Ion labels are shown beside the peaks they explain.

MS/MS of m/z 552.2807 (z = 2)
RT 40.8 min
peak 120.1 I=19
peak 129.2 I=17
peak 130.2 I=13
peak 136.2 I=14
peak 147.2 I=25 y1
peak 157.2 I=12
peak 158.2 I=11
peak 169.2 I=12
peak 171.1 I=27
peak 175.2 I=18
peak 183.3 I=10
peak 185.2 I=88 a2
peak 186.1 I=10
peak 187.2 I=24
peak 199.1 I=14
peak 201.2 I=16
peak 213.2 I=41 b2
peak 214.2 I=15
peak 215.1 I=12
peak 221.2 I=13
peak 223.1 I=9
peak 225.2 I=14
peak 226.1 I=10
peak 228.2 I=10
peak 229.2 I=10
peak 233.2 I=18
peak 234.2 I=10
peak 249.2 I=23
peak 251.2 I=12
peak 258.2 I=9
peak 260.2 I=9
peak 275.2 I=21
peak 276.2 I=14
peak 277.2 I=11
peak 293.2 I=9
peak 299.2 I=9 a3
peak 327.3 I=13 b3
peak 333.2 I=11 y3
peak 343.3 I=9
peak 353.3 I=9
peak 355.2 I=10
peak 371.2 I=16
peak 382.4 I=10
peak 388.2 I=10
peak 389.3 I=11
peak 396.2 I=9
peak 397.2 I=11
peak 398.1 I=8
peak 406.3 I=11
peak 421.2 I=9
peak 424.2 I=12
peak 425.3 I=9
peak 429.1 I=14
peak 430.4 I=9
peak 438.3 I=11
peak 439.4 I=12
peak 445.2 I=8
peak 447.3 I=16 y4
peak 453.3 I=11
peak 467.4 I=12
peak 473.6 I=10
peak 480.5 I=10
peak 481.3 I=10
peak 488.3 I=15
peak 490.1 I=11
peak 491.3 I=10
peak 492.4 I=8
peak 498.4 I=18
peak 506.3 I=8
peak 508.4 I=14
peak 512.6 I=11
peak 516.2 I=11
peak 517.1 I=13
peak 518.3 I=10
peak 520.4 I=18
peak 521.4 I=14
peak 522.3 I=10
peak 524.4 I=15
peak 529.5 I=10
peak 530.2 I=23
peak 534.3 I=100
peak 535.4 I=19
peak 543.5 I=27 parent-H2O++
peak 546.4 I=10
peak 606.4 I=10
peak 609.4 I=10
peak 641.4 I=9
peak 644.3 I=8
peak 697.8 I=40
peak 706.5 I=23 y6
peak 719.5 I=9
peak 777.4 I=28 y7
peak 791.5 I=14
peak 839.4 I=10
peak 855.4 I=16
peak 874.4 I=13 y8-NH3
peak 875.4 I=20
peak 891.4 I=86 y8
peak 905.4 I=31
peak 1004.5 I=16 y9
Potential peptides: {"VLNAC(cam)VNADK": "very strong"}
Mods: carbamidomethylation on C5
Molecular formula: C45H78N14O16S
Calculated mass: 1102.5441 Da
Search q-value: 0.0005
Neutral mass: 1102.547 Da

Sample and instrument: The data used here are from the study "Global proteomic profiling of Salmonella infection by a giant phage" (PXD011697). The sample was taken from Salmonella phage SPN3US. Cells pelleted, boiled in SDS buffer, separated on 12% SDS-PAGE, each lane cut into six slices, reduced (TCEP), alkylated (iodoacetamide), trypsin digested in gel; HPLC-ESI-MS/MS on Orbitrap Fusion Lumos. Experimental condition: material: cells; medium: M9CA medium with glucose. Proteolytic enzyme: trypsin. The instrument used was Orbitrap Fusion Lumos. MS2 resolution: low (0.5 m/z tolerance).